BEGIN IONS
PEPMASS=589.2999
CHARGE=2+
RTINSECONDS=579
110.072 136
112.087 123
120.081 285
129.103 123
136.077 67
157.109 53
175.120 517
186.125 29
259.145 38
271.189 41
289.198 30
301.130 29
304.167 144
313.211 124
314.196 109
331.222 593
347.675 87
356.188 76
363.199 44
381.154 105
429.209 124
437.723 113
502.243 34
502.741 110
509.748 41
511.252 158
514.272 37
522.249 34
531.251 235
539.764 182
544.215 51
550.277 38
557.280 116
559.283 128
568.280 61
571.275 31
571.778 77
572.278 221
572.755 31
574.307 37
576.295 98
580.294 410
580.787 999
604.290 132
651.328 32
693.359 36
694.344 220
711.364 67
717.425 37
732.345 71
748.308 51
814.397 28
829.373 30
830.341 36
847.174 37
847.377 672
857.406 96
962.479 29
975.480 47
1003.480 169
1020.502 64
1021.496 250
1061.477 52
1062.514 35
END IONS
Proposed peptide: VGFYHQDRR (prob. 0.99)
Modified residues: none
Precursor mass error: +5.4 ppm
Bond coverage: 8 of 8
From protein: PPC domain-containing protein (SAMN02745219_02516, A0A1M6J5Q3)
Location: 51-59
Neutral mass: 1176.585 Da
Residues the ladder does not order: none
Annotation: y1 175.120, y2 331.222, y4 574.307, y5 711.364, y5 2+ 356.188, y6 2+ 437.723, y7 1021.496, y7 2+ 511.252, y8 2+ 539.764, b3 304.167, b5 604.290, b6 732.345, b7 847.377, b8 1003.480, b8 2+ 502.243, y1-H2O 157.109, y2-H2O 313.211, y2-NH3 314.196, y4-NH3 557.280, y5-H2O 693.359, y5-NH3 694.344, y5-NH3 2+ 347.675, y6-NH3 857.406, y6-NH3 2+ 429.209, y7-NH3 2+ 502.741, y8-NH3 2+ 531.251, b7-H2O 829.373, a2 129.103, a5 576.295, a8 975.480, prec-H2O 2+ 580.294, prec-NH3 2+ 580.787, internal-YH 301.130, internal-HQD 381.154, internal-YHQD 544.215, imm(H) 110.072, imm(R-NH3) 112.087, imm(F) 120.081, imm(Y) 136.077

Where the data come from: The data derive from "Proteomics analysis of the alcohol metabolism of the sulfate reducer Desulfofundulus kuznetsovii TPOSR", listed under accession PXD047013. The sample was sourced from Desulfofundulus sp. TPOSR. Recorded for this sample: strain: TPOSR (DSM 110707); genome: GCF_011393055.1; material: cells; treatment: methanol (20 mM) as electron donor; time: mid-exponential phase. The digestion used trypsin. Tandem mass spectra were obtained on Orbitrap Exploris 480 by means of HCD fragmentation.